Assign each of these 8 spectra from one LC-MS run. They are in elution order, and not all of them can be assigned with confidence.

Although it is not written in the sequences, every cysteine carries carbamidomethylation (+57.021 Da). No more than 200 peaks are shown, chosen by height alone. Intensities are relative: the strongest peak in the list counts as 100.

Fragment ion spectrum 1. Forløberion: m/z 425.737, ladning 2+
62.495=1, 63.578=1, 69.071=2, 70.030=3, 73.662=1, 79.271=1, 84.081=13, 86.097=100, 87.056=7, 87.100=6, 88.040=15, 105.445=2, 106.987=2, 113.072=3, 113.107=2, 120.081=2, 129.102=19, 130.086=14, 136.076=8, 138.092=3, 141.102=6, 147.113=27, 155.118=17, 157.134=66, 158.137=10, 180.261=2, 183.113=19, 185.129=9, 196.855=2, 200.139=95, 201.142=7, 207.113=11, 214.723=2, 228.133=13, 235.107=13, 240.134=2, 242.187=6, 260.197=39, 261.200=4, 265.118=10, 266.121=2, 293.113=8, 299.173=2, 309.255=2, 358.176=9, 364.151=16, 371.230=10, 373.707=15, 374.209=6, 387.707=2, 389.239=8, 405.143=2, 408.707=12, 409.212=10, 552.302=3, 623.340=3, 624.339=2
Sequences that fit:
1. NLAYEIK [very strong]
Monoisotopic mass: 849.4596 Da | Matched intensity: 79% | Bond coverage: 5 of 6 | From protein: Small ribosomal subunit protein bS6 (rpsF, P56013)
Peak labels: {"84.081": "Imm-K-NH3", "86.097": "Imm-L/I", "87.056": "a1", "87.100": "Imm-L/I+i", "129.102": "y1-H2O", "130.086": "y1-NH3", "136.076": "Imm-Y", "147.113": "y1", "157.134": "int. LA-CO", "158.137": "int. LA-CO+i", "185.129": "int. LA", "200.139": "a2", "201.142": "a2+i", "207.113": "int. AY-CO", "228.133": "b2", "235.107": "int. AY", "242.187": "y2-H2O", "260.197": "y2", "261.200": "y2+i", "265.118": "int. YE-CO", "266.121": "int. YE-CO+i", "293.113": "int. YE", "299.173": "b3", "364.151": "int. AYE", "371.230": "y3-H2O", "389.239": "y3", "552.302": "y4", "623.340": "y5", "624.339": "y5+i"}

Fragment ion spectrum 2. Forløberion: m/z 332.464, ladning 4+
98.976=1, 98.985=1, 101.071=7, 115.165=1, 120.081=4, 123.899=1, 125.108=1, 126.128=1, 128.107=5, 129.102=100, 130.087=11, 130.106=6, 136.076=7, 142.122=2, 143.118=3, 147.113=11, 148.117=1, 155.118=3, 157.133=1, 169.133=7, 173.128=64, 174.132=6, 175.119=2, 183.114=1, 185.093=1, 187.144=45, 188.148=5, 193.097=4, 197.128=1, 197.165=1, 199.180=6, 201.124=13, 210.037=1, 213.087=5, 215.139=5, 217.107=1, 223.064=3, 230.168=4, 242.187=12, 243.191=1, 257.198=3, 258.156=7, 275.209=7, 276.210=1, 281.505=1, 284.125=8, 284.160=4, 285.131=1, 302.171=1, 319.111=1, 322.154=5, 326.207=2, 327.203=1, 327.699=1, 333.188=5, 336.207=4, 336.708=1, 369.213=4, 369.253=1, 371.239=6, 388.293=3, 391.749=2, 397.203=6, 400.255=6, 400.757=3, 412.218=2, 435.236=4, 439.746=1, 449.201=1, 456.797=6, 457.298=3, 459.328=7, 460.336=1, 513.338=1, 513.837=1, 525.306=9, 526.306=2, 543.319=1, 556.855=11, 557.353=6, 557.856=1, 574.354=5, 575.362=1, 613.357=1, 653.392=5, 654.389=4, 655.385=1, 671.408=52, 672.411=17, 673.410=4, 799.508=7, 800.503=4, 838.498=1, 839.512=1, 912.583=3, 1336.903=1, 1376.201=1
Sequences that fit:
1. TLSIIKPDALKK [very strong]
Monoisotopic mass: 1325.8282 Da | Matched intensity: 63% | Bond coverage: 10 of 11 | From protein: Nucleoside diphosphate kinase (ndk, P56075)
Peak labels: {"129.102": "y1-H2O", "130.087": "y1-NH3", "130.106": "y1-H2O+i", "147.113": "y1", "148.117": "y1+i", "187.144": "a2", "188.148": "a2+i", "197.128": "b2-H2O", "215.139": "b2", "230.168": "y4²⁺", "257.198": "y2-H2O", "275.209": "y2", "276.210": "y2+i", "284.125": "int. PDA", "284.160": "b3-H2O", "285.131": "int. PDA+i", "302.171": "b3", "327.203": "y6-H2O²⁺", "336.207": "y6²⁺", "336.708": "y6²⁺+i", "388.293": "y3", "400.255": "y7²⁺", "400.757": "y7²⁺+i", "412.218": "int. KPDA", "456.797": "y8²⁺", "457.298": "y8²⁺+i", "459.328": "y4", "513.338": "y9²⁺", "513.837": "y9²⁺+i", "525.306": "int. PDALK", "526.306": "int. PDALK+i", "556.855": "y10²⁺", "557.353": "y10²⁺+i", "557.856": "y10²⁺+2i", "574.354": "y5", "575.362": "y5+i", "653.392": "y6-H2O", "654.389": "y6-H2O+i", "671.408": "y6", "672.411": "y6+i", "673.410": "y6+2i", "799.508": "y7", "912.583": "y8"}

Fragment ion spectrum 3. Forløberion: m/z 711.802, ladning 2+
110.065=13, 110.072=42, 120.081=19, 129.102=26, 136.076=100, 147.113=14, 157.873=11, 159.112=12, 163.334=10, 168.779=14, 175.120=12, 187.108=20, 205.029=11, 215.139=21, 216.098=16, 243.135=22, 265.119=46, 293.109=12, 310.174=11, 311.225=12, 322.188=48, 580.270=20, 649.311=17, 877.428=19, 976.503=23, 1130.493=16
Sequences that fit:
1. YEDCFKEEFR [strong]
Monoisotopic mass: 1421.5922 Da | Matched intensity: 46% | Bond coverage: 4 of 9
Peak labels: {"120.081": "Imm-F", "136.076": "Imm-Y", "175.120": "y1", "265.119": "a2", "293.109": "b2", "322.188": "y2", "580.270": "y4", "1130.493": "y8"}

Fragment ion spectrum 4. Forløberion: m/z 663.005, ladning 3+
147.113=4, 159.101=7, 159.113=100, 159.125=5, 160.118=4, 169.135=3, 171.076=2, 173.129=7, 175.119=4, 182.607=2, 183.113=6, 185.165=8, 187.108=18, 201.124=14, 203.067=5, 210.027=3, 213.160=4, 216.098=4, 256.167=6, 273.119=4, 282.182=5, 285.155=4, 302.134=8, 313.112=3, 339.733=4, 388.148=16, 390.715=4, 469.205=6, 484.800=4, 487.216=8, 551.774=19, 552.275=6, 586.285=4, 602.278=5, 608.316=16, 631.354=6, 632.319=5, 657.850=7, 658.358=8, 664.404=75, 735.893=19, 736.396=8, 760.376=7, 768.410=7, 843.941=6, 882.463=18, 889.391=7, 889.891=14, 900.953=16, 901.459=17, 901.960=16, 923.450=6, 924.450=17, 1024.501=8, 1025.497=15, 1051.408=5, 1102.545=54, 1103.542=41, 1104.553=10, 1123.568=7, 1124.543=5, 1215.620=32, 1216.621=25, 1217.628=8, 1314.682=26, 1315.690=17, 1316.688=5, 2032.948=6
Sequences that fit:
1. SVDSQGVVIGYNHNQTLR [very strong]
Monoisotopic mass: 1985.9919 Da | Matched intensity: 66% | Bond coverage: 10 of 17 | From protein: HugZ family heme oxygenase (RGC63_02925, A0AAW9KCL1)
Peak labels: {"159.113": "a2", "160.118": "a2+i", "175.119": "y1", "185.165": "int. VI-CO", "187.108": "b2", "203.067": "int. DS", "213.160": "int. VI", "216.098": "int. SQ", "256.167": "int. GVV", "273.119": "int. SQG", "285.155": "int. QGV", "302.134": "b3", "388.148": "int. DSQG", "551.774": "y9²⁺", "552.275": "y9²⁺+i", "608.316": "y10²⁺", "631.354": "y5", "657.850": "y11²⁺", "735.893": "y13²⁺", "736.396": "y13²⁺+i", "768.410": "y6", "882.463": "y7", "900.953": "y16²⁺", "901.459": "y16²⁺+i", "901.960": "y16²⁺+2i", "1102.545": "y9", "1103.542": "y9+i", "1104.553": "y9+2i", "1215.620": "y10", "1216.621": "y10+i", "1217.628": "y10+2i", "1314.682": "y11", "1315.690": "y11+i", "1316.688": "y11+2i"}

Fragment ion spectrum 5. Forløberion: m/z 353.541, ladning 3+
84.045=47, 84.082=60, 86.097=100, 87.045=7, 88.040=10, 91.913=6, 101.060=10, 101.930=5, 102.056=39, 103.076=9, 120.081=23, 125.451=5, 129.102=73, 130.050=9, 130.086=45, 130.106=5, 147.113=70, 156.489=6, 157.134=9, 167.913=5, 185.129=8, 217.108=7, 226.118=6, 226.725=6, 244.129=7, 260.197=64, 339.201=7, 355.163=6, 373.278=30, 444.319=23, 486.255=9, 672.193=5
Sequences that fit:
1. DKLEEALLK [very strong]
Monoisotopic mass: 1057.6019 Da | Matched intensity: 85% | Bond coverage: 6 of 8 | From protein: Cysteine desulfurase IscS (iscS, O25008)
Peak labels: {"84.045": "Imm-E-H2O", "84.082": "Imm-K-NH3", "86.097": "Imm-L/I", "88.040": "a1", "102.056": "Imm-E", "129.102": "y1-H2O", "130.086": "y1-NH3", "130.106": "y1-H2O+i", "147.113": "y1", "157.134": "int. AL-CO", "185.129": "int. AL", "226.118": "b2-H2O", "244.129": "b2", "260.197": "y2", "339.201": "b3-H2O", "373.278": "y3", "444.319": "y4", "486.255": "b4"}

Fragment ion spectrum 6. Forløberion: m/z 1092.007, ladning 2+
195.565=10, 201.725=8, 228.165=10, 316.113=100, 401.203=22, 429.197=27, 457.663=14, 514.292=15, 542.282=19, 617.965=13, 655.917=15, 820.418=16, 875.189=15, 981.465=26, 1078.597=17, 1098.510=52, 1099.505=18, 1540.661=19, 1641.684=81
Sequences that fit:
1. AEDLITNNDVDYSTNQATAK [strong]
Monoisotopic mass: 2182.0026 Da | Matched intensity: 51% | Bond coverage: 5 of 19 | From protein: LPP20 lipoprotein (lpp20, P0A0V0)
Peak labels: {"316.113": "b3", "401.203": "a4", "429.197": "b4", "542.282": "b5", "820.418": "y8", "1098.510": "y10", "1099.505": "y10+i"}

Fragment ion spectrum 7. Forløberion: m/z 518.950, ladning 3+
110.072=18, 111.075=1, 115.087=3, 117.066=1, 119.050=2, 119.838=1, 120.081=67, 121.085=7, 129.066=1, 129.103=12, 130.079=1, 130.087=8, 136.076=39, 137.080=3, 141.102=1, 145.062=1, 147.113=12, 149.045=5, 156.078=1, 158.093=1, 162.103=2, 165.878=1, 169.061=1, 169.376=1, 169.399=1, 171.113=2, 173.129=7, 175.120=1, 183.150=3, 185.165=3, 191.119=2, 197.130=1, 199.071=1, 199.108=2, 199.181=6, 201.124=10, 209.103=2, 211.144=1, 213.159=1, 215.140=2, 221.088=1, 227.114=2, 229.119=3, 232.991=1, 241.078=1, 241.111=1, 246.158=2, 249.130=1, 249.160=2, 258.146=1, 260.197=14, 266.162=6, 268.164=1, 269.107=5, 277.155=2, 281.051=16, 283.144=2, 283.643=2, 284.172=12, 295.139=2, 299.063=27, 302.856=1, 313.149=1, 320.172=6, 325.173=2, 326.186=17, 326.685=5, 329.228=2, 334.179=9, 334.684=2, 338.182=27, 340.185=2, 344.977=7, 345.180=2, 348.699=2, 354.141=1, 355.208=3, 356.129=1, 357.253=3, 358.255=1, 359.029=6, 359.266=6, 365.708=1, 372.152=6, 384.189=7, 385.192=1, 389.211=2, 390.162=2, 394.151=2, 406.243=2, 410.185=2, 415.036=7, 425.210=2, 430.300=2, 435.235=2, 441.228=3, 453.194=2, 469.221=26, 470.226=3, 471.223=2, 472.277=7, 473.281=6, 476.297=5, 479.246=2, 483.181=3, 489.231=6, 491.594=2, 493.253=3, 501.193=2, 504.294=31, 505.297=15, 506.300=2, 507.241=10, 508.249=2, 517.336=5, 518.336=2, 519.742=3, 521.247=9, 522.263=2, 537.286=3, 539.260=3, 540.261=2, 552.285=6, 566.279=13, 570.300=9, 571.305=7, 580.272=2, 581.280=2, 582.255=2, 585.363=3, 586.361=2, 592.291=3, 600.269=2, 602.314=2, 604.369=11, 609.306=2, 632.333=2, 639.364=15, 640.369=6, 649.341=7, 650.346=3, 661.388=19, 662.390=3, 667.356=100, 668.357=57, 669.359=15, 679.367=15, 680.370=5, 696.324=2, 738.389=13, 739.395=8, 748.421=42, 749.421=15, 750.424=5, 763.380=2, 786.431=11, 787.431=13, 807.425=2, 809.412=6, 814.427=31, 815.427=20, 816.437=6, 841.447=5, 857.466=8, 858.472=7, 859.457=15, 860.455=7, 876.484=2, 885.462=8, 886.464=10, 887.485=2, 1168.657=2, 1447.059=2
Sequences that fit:
1. SIHMPLQSGSSAVLK [very strong]
Monoisotopic mass: 1553.8236 Da | Matched intensity: 27% | Bond coverage: 13 of 14 | From protein: tRNA-2-methylthio-N(6)-dimethylallyladenosine synthase (miaB, P56131)
Peak labels: {"110.072": "Imm-H", "111.075": "Imm-H+i", "129.103": "y1-H2O", "130.087": "y1-NH3", "147.113": "y1", "173.129": "a2", "201.124": "b2", "258.146": "int. SAV", "260.197": "y2", "283.643": "b5²⁺", "320.172": "b3-H2O", "338.182": "b3", "340.185": "b6²⁺", "345.180": "int. SSAV", "359.266": "y3", "365.708": "y8-H2O²⁺", "430.300": "y4", "441.228": "a4", "469.221": "b4", "470.226": "b4+i", "479.246": "int. IHMP", "517.336": "y5", "518.336": "y5+i", "566.279": "b5", "604.369": "y6", "661.388": "y7", "662.390": "y7+i", "679.367": "b6", "680.370": "b6+i", "748.421": "y8", "749.421": "y8+i", "750.424": "y8+2i", "807.425": "b7", "859.457": "y9-NH3", "860.455": "y9-NH3+i", "876.484": "y9"}
Probably mixed in: RSIFYFAPTNAHK, charge 3, m/z 517.94; its peaks: y2 284.172, y3 355.208, b4 504.294, y5 570.300, b5 667.356, y7 738.389, b6 814.427, b7 885.462

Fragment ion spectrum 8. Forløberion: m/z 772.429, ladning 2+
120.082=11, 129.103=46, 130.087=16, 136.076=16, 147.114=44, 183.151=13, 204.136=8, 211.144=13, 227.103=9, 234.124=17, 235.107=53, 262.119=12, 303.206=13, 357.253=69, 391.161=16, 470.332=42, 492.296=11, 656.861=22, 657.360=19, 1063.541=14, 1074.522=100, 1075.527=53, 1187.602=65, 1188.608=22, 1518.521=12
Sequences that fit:
1. SVVGRYPAEDLPIK [weak]
Peak labels: {"129.103": "y1-H2O", "130.087": "y1-NH3", "136.076": "Imm-Y", "147.114": "y1", "183.151": "int. LP-CO", "211.144": "int. LP", "357.253": "y3", "470.332": "y4", "1074.522": "b10", "1075.527": "b10+i", "1187.602": "b11", "1188.608": "b11+i"}

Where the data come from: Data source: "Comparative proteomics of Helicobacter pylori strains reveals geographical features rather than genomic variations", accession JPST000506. Sample details: organism: Helicobacter pylori. Enzymatic digestion was performed using trypsin.